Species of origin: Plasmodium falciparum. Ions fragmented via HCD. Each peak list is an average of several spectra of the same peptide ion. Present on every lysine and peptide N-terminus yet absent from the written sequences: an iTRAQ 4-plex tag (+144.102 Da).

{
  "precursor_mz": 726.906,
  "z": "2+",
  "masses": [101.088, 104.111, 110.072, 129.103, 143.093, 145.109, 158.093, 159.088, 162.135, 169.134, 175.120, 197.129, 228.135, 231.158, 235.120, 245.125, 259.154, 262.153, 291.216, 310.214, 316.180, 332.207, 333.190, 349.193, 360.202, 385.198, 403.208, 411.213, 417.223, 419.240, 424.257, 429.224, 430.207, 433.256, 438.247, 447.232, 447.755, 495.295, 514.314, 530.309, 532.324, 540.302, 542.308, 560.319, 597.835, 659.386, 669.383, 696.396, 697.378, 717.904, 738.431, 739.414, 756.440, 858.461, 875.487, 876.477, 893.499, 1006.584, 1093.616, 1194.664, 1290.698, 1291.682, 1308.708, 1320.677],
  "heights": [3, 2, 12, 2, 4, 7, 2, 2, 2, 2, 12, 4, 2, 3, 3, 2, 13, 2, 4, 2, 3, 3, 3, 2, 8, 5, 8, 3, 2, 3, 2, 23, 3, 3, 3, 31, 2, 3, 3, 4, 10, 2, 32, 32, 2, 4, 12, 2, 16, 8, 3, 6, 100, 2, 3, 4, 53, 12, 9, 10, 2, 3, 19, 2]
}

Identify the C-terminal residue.
Arginine, i.e. R.

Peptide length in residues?
12 amino acid residues.

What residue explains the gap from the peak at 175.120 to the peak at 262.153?
Observed 87.033, residue mass 87.032, matched to serine (S).

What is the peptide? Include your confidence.
NTSIHPVINASR
Conf.: firm, 99%
Other possibilities: none

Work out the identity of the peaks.
110.072 imm(H) | 145.109 whole tag | 158.093 y1-NH3 | 169.134 internal PV-CO | 175.120 y1 | 197.129 internal PV | 228.135 internal IN | 231.158 a1 | 235.120 internal HP | 245.125 y2-NH3 | 259.154 b1 | 262.153 y2 | 310.214 internal PVI | 332.207 a2 | 333.190 y3 | 360.202 b2 | 419.240 a3 | 424.257 internal PVIN | 429.224 b3-H2O | 430.207 b3-NH3 | 438.247 b7-H2O++ | 447.232 b3 | 495.295 internal PVINA | 532.324 a4 | 542.308 b4-H2O | 560.319 b4 | 597.835 y11++ | 659.386 y6 | 669.383 a5 | 697.378 b5 | 717.904 precursor-H2O++ | 738.431 y7-H2O | 739.414 y7-NH3 | 756.440 y7 | 875.487 b7-H2O | 876.477 b7-NH3 | 893.499 b7 | 1006.584 b8 | 1093.616 y10 | 1194.664 y11